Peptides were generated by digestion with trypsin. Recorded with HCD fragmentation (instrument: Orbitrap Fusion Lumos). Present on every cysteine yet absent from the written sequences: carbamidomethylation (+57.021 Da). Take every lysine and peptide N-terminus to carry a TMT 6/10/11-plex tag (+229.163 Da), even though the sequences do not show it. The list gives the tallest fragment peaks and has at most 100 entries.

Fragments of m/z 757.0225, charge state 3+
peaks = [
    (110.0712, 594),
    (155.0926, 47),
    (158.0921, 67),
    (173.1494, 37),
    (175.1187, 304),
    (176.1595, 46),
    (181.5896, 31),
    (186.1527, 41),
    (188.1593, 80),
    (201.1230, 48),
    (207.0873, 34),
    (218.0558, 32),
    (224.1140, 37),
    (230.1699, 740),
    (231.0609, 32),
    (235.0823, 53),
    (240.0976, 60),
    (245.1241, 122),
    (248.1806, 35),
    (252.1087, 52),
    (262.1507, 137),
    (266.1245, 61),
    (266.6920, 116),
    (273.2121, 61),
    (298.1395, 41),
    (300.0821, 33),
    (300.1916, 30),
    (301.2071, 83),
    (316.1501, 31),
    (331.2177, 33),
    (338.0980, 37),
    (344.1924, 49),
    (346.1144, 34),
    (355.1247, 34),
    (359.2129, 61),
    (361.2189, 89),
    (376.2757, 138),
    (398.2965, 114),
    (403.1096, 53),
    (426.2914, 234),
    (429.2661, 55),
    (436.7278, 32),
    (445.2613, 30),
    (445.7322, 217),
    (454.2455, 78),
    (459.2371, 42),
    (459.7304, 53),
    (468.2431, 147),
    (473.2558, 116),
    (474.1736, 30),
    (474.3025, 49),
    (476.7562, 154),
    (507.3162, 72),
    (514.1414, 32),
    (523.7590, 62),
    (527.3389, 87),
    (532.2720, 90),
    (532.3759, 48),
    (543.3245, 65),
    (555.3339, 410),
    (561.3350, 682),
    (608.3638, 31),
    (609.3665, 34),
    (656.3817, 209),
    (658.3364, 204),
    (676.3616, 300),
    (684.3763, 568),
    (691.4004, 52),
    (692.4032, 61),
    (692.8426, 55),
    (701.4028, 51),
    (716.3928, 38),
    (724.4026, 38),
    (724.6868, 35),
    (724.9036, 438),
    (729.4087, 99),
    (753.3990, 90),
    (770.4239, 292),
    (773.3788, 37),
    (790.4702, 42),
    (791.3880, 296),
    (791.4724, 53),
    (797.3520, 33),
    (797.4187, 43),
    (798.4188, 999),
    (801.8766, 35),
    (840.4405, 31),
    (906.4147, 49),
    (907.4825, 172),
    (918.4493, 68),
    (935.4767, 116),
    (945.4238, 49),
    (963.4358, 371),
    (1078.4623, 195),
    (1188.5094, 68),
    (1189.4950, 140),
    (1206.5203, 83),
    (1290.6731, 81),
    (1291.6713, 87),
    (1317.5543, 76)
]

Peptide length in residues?
It contains 18 residues.

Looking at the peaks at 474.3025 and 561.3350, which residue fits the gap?
The separation is 87.0325, consistent with serine (S) at residue mass 87.0320.

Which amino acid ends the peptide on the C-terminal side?
Arginine, i.e. R.

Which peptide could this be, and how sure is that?
  PVEENHQQDGDDDSLVSR, 99%

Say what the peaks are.
110.07: imm H; 158.09: y1-NH3; 175.12: y1; 201.12: int SL; 224.11: int NH-CO; 230.17: tag ion; 231.06: int DD; 245.12: y2-NH3; 252.11: int NH; 262.15: y2; 266.12: int HQ; 298.14: int DSL-H2O; 300.19: int SLV; 316.15: int DSL; 344.19: y3-NH3; 361.22: y3; 398.30: a2; 403.11: int DGDD; 426.29: b2; 459.24: b6-H2O++; 459.73: b6-NH3++; 468.24: b6++; 474.30: y4; 523.76: b7-NH3++; 527.34: a3; 532.27: b7++; 543.32: y5-H2O; 555.33: b3; 561.34: y5; 656.38: a4; 676.36: y6; 684.38: b4; 770.42: a5; 773.38: y7-H2O; 791.39: y7; 797.35: b12++; 798.42: b5; 906.41: y8; 907.48: a6; 918.45: b6-NH3; 935.48: b6; 945.42: y9-H2O; 963.44: y9; 1078.46: y10; 1188.51: y11-H2O; 1189.50: y11-NH3; 1206.52: y11; 1317.55: y12-NH3